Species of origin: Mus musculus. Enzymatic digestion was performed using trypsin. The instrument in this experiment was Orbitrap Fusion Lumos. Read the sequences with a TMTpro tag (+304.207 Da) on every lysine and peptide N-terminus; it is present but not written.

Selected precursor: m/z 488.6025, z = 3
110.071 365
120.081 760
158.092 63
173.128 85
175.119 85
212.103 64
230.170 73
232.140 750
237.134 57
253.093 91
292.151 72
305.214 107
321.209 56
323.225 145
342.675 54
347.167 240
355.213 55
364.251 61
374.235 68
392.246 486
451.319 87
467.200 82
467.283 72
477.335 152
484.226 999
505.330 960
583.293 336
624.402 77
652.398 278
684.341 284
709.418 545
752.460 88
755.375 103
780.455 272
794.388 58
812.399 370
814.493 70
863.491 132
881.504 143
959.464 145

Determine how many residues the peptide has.
Its length is 11 residues.

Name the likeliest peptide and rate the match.
SLFGATVHDGR
Match confidence: 0.99
Not ruled out: -

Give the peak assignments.
110.071 -> immonium H; 120.081 -> immonium F; 158.092 -> y1-NH3; 175.119 -> y1; 232.140 -> y2; 237.134 -> internal-VH; 253.093 -> internal-HD; 292.151 -> y5²⁺; 305.214 -> whole tag; 342.675 -> y6²⁺; 347.167 -> y3; 364.251 -> a1; 392.246 -> b1; 467.200 -> y4-NH3; 477.335 -> a2; 484.226 -> y4; 505.330 -> b2; 583.293 -> y5; 624.402 -> a3; 652.398 -> b3; 684.341 -> y6; 709.418 -> b4; 752.460 -> a5; 755.375 -> y7; 780.455 -> b5; 794.388 -> y8-H2O; 812.399 -> y8; 863.491 -> b6-H2O; 881.504 -> b6; 959.464 -> y9

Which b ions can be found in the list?
b1, b2, b3, b4, b5 and b6.

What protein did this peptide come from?
Kelch-like protein 40 (Klhl40, Q9D783), residues 501 to 511.